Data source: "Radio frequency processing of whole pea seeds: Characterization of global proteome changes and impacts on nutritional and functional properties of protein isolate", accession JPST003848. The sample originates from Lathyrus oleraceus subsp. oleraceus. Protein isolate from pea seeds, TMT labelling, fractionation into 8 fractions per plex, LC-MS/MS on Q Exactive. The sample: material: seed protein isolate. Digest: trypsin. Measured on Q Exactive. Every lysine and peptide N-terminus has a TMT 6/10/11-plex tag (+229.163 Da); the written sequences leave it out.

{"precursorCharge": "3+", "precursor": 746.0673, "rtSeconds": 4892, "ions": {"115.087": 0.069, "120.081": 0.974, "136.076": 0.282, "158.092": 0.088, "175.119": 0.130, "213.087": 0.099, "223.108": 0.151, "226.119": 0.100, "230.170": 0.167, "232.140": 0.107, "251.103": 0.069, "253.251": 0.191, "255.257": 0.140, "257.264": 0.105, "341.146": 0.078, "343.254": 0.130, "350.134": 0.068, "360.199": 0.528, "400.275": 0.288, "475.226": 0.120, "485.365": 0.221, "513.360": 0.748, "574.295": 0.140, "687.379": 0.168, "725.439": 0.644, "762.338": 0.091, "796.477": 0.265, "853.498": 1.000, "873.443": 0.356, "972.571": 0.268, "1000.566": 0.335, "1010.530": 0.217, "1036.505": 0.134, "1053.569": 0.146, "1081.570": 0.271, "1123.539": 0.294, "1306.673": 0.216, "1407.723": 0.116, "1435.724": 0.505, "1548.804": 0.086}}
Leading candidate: LGLPDAGFISYGEIVDQGR
Chance of being right: 0.99
Other possibilities: nothing close
PTMs: only the fixed ones
Calculated mass: 2235.1738 Da
Precursor error: +2.8 ppm
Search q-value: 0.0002
Source protein: Isocitrate lyase (KIW84_036285, A0A9D4Y472)
Location: 61-79
Measured neutral mass: 2235.180 Da
Order not shown by the fragments: P4-D5, G12-E13
Fragment matches:
120.081,immonium F
136.076,immonium Y
158.092,y1-NH3
175.119,y1
213.087,internal PD
223.108,internal SY-CO
230.170,tag ion
232.140,y2
251.103,internal SY
341.146,internal PDAG
343.254,b1
350.134,internal YGE
360.199,y3
400.275,b2
475.226,y4
485.365,a3
513.360,b3
574.295,y5
687.379,y6
725.439,b5
796.477,b6
853.498,b7
873.443,y8
972.571,a8
1000.566,b8
1036.505,y9
1123.539,y10